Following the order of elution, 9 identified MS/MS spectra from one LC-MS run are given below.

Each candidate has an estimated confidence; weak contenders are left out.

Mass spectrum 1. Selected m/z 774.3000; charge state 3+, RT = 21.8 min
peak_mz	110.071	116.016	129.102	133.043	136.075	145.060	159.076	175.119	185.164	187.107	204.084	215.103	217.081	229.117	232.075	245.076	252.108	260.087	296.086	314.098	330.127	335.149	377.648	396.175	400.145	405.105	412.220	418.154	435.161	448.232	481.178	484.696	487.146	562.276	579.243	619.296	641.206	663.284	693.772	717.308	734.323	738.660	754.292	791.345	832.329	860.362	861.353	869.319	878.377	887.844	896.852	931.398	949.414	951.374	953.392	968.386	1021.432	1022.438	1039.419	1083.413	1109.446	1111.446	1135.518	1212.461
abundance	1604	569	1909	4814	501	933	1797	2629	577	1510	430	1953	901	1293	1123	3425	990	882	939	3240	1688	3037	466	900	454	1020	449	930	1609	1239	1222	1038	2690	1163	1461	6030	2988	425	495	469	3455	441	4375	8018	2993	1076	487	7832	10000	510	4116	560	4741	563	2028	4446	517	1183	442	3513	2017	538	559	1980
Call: HNNDC[+57.0215]IDVDEC[+57.0215]ASGN[+0.9840]GNLC[+57.0215]R
Estimated confidence: 90%
Ions assigned:
m/z 110.071: H immonium
m/z 133.043: C(cam) immonium
m/z 145.060: SG internal
m/z 159.076: AS internal
m/z 175.119: y1
m/z 187.107: DV-28 internal
m/z 215.103: DV internal
m/z 217.081: DE-28 internal
m/z 229.117: ID internal
m/z 232.075: C[+57.0215]A internal
m/z 245.076: DE internal
m/z 252.108: b2
m/z 260.087: SGN[+0.9840] internal
m/z 330.127: DVD internal
m/z 335.149: y2
m/z 377.648: b6^2+
m/z 396.175: y7^2+
m/z 405.105: DEC[+57.0215] internal
m/z 435.161: b7^2+
m/z 448.232: y3
m/z 481.178: b4
m/z 484.696: b8^2+
m/z 562.276: y4
m/z 619.296: y5
m/z 641.206: b5
m/z 734.323: y6
m/z 754.292: b6
m/z 791.345: y7
m/z 832.329: y15-17^2+
m/z 860.362: y8-18
m/z 861.353: y8-17
m/z 869.319: b7
m/z 878.377: y8
m/z 931.398: y9-18
m/z 949.414: y9
m/z 968.386: b8
m/z 1083.413: b9
m/z 1109.446: y10
m/z 1212.461: b10

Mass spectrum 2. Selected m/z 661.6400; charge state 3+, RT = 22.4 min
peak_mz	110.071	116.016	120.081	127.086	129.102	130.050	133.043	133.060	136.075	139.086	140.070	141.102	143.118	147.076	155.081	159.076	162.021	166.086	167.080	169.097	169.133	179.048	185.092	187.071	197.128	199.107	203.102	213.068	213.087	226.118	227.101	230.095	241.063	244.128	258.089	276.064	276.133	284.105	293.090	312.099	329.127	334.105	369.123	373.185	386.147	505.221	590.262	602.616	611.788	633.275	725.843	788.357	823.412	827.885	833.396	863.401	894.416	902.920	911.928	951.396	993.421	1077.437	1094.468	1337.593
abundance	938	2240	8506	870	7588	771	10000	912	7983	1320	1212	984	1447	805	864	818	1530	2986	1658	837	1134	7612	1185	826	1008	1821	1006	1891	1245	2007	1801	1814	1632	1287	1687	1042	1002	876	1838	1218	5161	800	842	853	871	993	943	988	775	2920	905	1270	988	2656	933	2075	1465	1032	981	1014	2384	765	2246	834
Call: C[+57.0215]PAGFIDKTC[+57.0215]SRPVTNC[+57.0215]
Estimated confidence: 90%
Ions assigned:
m/z 120.081: F immonium
m/z 133.043: a1
m/z 141.102: PA-28 internal
m/z 169.097: PA internal
m/z 169.133: PV-28 internal
m/z 179.048: y1
m/z 197.128: PV internal
m/z 226.118: PAG internal
m/z 230.095: a2
m/z 244.128: DK internal
m/z 258.089: b2
m/z 276.064: y2-17
m/z 276.133: AGF internal
m/z 293.090: y2
m/z 329.127: b3
m/z 373.185: PAGF internal
m/z 386.147: b4
m/z 505.221: TC[+57.0215]SR internal
m/z 590.262: y5
m/z 611.788: y10^2+
m/z 725.843: y12^2+
m/z 827.885: y14^2+
m/z 833.396: y7
m/z 863.401: y15^2+
m/z 894.416: b16-17^2+
m/z 902.920: b16^2+
m/z 911.928: y16^2+
m/z 993.421: y8
m/z 1077.437: y9-17
m/z 1094.468: y9
m/z 1337.593: y11

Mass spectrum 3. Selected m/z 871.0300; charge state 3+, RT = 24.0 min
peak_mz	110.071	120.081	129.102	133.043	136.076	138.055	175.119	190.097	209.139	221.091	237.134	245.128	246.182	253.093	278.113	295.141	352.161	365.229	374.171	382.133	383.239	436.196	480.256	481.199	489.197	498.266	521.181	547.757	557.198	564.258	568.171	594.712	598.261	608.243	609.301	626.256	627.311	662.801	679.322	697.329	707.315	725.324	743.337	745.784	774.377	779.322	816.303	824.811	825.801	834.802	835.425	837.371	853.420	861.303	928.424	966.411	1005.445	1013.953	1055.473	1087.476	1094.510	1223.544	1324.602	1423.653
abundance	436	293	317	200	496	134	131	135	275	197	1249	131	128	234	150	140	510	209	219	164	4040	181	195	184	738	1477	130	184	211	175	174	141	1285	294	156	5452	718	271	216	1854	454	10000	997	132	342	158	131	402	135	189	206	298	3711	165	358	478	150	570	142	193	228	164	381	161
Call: YGGC[+57.0215]M[+15.9949]GNGNNFVTEKEC[+57.0215]LQTC[+57.0215]R
Estimated confidence: 90%
Ions assigned:
m/z 120.081: F immonium
m/z 133.043: C(cam) immonium
m/z 136.076: Y immonium
m/z 175.119: y1
m/z 221.091: b2
m/z 278.113: b3
m/z 436.196: y3
m/z 521.181: b5-64
m/z 547.757: y8^2+
m/z 564.258: y4
m/z 662.801: y10^2+
m/z 837.371: y6
m/z 928.424: y15^2+
m/z 966.411: y7
m/z 1005.445: y17-17^2+
m/z 1013.953: y17^2+
m/z 1055.473: y18-64^2+
m/z 1087.476: y18^2+
m/z 1094.510: y8
m/z 1223.544: y9
m/z 1324.602: y10
m/z 1423.653: y11

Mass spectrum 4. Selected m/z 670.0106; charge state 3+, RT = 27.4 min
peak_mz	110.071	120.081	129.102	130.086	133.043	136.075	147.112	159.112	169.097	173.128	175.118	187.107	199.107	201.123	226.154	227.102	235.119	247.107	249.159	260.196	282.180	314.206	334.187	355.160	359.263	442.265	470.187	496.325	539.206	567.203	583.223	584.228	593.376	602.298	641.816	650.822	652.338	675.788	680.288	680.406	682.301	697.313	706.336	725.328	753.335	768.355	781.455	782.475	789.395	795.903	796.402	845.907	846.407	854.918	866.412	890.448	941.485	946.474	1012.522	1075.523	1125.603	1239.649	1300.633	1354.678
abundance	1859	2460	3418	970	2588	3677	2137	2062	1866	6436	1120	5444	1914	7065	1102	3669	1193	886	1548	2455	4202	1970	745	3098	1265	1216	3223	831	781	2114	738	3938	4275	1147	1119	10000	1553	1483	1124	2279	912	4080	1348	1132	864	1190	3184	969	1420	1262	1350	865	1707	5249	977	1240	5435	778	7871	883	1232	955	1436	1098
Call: VSIPEQDNIAC[+57.0215]TSPHVLK
Estimated confidence: 99%
Ions assigned:
m/z 110.071: H immonium
m/z 129.102: y1-18
m/z 130.086: y1-17
m/z 133.043: C(cam) immonium
m/z 147.112: y1
m/z 159.112: a2
m/z 169.097: b2-18
m/z 187.107: b2
m/z 260.196: y2
m/z 282.180: b3-18
m/z 334.187: PHV internal
m/z 355.160: PEQ internal
m/z 359.263: y3
m/z 470.187: PEQD internal
m/z 496.325: y4
m/z 584.228: PEQDN internal
m/z 593.376: y5
m/z 680.406: y6
m/z 697.313: PEQDNI internal
m/z 781.455: y7
m/z 845.907: y15-18^2+
m/z 846.407: y15-17^2+
m/z 854.918: y15^2+
m/z 941.485: y8
m/z 1012.522: y9
m/z 1125.603: y10
m/z 1239.649: y11
m/z 1354.678: y12

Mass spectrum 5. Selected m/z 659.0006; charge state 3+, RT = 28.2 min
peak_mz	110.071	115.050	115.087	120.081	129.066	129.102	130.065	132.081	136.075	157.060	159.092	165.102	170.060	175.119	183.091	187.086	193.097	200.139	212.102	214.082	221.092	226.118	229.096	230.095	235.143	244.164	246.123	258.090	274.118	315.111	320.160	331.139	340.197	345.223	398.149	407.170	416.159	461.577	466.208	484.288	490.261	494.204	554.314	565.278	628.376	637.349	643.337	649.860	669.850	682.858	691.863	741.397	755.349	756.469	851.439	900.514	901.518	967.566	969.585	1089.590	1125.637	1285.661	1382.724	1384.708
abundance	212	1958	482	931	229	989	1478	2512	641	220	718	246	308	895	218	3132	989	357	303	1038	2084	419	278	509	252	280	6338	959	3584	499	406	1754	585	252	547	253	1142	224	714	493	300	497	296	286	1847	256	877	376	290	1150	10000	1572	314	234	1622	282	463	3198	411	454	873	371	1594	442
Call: SWGYVPC[+57.0215]GTPNKPSVAVR
Estimated confidence: 99%
Ions assigned:
m/z 136.075: Y immonium
m/z 159.092: W immonium
m/z 175.119: y1
m/z 193.097: GY-28 internal
m/z 212.102: PN internal
m/z 221.092: GY internal
m/z 230.095: PC[+57.0215]-28 internal
m/z 246.123: a2
m/z 258.090: PC[+57.0215] internal
m/z 274.118: b2
m/z 315.111: PC[+57.0215]G internal
m/z 320.160: GYV internal
m/z 331.139: b3
m/z 340.197: PNK internal
m/z 345.223: y3
m/z 407.170: WGY internal
m/z 416.159: PC[+57.0215]GT internal
m/z 466.208: a4
m/z 484.288: y9^2+
m/z 494.204: b4
m/z 554.314: y11-18^2+
m/z 628.376: y6
m/z 643.337: y12^2+
m/z 682.858: y13-18^2+
m/z 691.863: y13^2+
m/z 741.397: y14^2+
m/z 756.469: y7
m/z 851.439: y16^2+
m/z 967.566: y9
m/z 1125.637: y11
m/z 1285.661: y12
m/z 1382.724: y13

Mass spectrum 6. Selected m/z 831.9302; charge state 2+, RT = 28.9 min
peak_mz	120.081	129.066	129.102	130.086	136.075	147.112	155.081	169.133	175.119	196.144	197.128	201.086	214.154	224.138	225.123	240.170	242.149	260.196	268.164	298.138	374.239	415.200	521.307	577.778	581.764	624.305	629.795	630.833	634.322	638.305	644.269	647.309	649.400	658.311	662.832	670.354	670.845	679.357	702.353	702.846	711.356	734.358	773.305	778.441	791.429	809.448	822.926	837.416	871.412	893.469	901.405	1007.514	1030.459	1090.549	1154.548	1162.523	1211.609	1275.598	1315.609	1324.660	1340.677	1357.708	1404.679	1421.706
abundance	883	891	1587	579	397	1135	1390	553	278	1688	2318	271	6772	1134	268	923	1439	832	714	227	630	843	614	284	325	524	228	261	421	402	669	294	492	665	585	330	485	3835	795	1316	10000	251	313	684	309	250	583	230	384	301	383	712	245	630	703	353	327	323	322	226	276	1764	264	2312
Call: QIPGIM[+15.9949]NDEKFNLK
Estimated confidence: 99%
Ions assigned:
m/z 120.081: F immonium
m/z 129.102: y1-18
m/z 130.086: y1-17
m/z 147.112: y1
m/z 155.081: PG internal
m/z 214.154: a2
m/z 224.138: b2-18
m/z 225.123: b2-17
m/z 242.149: b2
m/z 260.196: y2
m/z 268.164: IPG internal
m/z 374.239: y3
m/z 415.200: PGIM[+15.9949] internal
m/z 521.307: y4
m/z 577.778: y9^2+
m/z 630.833: y11-64^2+
m/z 634.322: y10^2+
m/z 644.269: PGIM[+15.9949]ND internal
m/z 649.400: y5
m/z 662.832: y11^2+
m/z 679.357: y12-64^2+
m/z 702.353: y12-18^2+
m/z 702.846: y12-17^2+
m/z 711.356: y12^2+
m/z 778.441: y6
m/z 822.926: prec-18^2+
m/z 893.469: y7
m/z 1007.514: y8
m/z 1090.549: y9-64
m/z 1154.548: y9
m/z 1324.660: y11
m/z 1357.708: y12-64
m/z 1404.679: y12-17
m/z 1421.706: y12

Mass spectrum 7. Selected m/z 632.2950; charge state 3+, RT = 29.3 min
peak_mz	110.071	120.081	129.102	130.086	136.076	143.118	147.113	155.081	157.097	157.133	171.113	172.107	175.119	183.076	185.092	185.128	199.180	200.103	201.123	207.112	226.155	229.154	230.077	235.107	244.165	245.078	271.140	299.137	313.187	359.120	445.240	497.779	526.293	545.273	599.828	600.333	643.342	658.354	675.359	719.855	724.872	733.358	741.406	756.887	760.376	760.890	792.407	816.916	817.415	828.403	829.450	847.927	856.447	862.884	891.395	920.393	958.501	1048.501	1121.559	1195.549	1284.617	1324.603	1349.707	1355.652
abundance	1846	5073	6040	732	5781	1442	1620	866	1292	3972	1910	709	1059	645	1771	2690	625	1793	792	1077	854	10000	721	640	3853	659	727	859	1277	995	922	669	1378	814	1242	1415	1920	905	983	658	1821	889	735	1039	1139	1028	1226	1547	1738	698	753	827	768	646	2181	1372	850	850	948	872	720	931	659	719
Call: LGGDEVEFKC[+57.0215]WESNPK
Estimated confidence: 99%
Ions assigned:
m/z 120.081: F immonium
m/z 129.102: y1-18
m/z 130.086: y1-17
m/z 143.118: a2
m/z 147.113: y1
m/z 171.113: b2
m/z 226.155: y2-18
m/z 230.077: GGD internal
m/z 244.165: y2
m/z 299.137: SNP internal
m/z 359.120: GGDE internal
m/z 445.240: y4
m/z 862.884: y14^2+
m/z 891.395: y15^2+
m/z 920.393: y7
m/z 1048.501: y8
m/z 1195.549: y9
m/z 1324.603: y10

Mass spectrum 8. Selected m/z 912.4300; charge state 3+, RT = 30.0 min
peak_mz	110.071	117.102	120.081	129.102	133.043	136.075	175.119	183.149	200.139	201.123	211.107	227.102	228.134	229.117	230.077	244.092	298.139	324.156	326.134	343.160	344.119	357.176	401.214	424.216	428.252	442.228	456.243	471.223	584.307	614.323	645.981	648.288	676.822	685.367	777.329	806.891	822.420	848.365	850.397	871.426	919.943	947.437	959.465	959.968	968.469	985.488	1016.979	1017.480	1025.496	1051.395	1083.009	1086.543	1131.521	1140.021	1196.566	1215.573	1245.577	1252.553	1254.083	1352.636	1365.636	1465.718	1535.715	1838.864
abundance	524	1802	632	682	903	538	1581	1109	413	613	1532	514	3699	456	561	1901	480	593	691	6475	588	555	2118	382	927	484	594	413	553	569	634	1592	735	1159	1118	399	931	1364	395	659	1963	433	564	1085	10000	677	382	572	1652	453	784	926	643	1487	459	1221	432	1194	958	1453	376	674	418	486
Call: VQDINDNPPEFLHETYHANVPER picked at isotope +1
Estimated confidence: 90%
Ions assigned:
m/z 110.071: H immonium
m/z 120.081: F immonium
m/z 136.075: Y immonium
m/z 175.119: y1
m/z 200.139: a2
m/z 201.123: DI-28 internal
m/z 211.107: b2-17
m/z 227.102: PE internal
m/z 228.134: b2
m/z 229.117: DI internal
m/z 230.077: ND internal
m/z 244.092: QD internal
m/z 324.156: PPE internal
m/z 326.134: b3-17
m/z 343.160: b3
m/z 344.119: NDN internal
m/z 357.176: QDI internal
m/z 401.214: y3
m/z 428.252: a4
m/z 456.243: b4
m/z 471.223: PPEF internal
m/z 584.307: PPEFL internal
m/z 614.323: y5
m/z 676.822: y11^2+
m/z 685.367: y6
m/z 806.891: y13^2+
m/z 822.420: y7
m/z 871.426: y14^2+
m/z 919.943: y15^2+
m/z 959.465: y16-18^2+
m/z 959.968: y16-17^2+
m/z 968.469: y16^2+
m/z 985.488: y8
m/z 1016.979: y17-17^2+
m/z 1017.480: y17-17^2+ isotope
m/z 1025.496: y17^2+
m/z 1083.009: y18^2+
m/z 1086.543: y9
m/z 1131.521: y19-17^2+
m/z 1140.021: y19^2+
m/z 1196.566: y20^2+
m/z 1215.573: y10
m/z 1245.577: y21-17^2+
m/z 1252.553: b11-17
m/z 1254.083: y21^2+
m/z 1352.636: y11
m/z 1365.636: b12-17
m/z 1465.718: y12
m/z 1838.864: y15

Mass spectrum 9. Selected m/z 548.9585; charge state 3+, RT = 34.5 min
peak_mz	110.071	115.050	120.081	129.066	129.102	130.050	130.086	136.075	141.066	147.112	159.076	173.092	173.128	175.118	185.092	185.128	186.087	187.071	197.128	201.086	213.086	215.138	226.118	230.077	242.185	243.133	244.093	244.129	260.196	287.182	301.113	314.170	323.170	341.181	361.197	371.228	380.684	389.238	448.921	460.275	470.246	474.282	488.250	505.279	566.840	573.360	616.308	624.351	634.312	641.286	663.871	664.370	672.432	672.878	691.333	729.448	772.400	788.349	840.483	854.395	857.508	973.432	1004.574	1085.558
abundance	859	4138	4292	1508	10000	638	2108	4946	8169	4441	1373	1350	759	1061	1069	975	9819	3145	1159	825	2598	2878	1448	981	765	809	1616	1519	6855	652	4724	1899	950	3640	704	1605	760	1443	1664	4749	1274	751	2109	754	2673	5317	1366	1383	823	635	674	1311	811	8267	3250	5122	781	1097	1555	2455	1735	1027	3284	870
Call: GGADPDKFQGVIAELK
Estimated confidence: 99%
Ions assigned:
m/z 115.050: b2
m/z 120.081: F immonium
m/z 129.066: GA internal
m/z 129.102: y1-18
m/z 130.086: y1-17
m/z 147.112: y1
m/z 159.076: AD-28 internal
m/z 173.092: AE-28 internal
m/z 185.092: DP-28 internal
m/z 185.128: IA internal
m/z 186.087: b3
m/z 187.071: AD internal
m/z 201.086: AE internal
m/z 213.086: DP internal
m/z 215.138: EL-28 internal
m/z 242.185: y2-18
m/z 243.133: EL internal
m/z 244.093: GAD internal
m/z 244.129: DK internal
m/z 260.196: y2
m/z 287.182: y5^2+
m/z 301.113: b4
m/z 314.170: IAE internal
m/z 341.181: PDK internal
m/z 371.228: y3-18
m/z 389.238: y3
m/z 460.275: y4
m/z 488.250: PDKF internal
m/z 566.840: y10^2+
m/z 573.360: y5
m/z 616.308: PDKFQ internal
m/z 624.351: y11^2+
m/z 641.286: b7
m/z 663.871: y12-18^2+
m/z 664.370: y12-17^2+
m/z 672.432: y6
m/z 672.878: y12^2+
m/z 729.448: y7
m/z 788.349: b8
m/z 840.483: y8-17
m/z 857.508: y8
m/z 973.432: b10
m/z 1004.574: y9

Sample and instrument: This sample is of Homo sapiens origin. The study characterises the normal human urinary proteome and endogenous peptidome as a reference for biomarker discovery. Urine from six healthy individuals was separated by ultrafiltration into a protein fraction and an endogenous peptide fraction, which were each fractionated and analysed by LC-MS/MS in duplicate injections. The sample: material: urine; clinical group: healthy; extract: protein fraction (ultrafiltration retentate, digested); fraction: fraction 6; method: LC-MS/MS, Q Exactive. How were the ions fragmented? By HCD.